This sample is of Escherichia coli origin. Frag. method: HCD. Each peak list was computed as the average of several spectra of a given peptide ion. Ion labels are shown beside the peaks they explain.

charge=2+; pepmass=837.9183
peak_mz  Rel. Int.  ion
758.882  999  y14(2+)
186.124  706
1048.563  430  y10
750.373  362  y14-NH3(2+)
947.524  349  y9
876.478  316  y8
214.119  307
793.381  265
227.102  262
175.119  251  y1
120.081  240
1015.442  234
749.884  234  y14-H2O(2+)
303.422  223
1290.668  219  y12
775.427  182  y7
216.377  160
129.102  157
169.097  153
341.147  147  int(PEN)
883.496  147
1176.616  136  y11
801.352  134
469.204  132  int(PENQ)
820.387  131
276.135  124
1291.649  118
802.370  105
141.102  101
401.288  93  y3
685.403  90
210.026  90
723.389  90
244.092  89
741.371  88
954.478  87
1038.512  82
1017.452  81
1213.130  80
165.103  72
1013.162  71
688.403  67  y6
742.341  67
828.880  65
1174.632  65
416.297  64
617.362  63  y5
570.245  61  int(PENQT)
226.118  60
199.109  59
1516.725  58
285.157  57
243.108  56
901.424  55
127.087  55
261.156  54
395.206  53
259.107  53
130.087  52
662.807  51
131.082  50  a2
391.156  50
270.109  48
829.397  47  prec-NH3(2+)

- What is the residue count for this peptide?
  It contains 16 residues.

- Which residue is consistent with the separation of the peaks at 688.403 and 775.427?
  Gap of 87.024 observed, consistent with residue mass 87.032 for serine (S).

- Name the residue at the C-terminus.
  R (arginine).

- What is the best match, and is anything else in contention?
    SAPENQTATSATDLLR - near certain

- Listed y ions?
  y1, y3, y5, y6, y7, y8, y9, y10, y11, y12 and y14.

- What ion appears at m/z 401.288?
  At m/z 401.288: y3, corresponding to the last 3 residues (LLR), charge 1+.

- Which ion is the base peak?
  At m/z 758.882 the ion is y14(2+), which denotes the last 14 residues (PENQTATSATDLLR), charge 2+.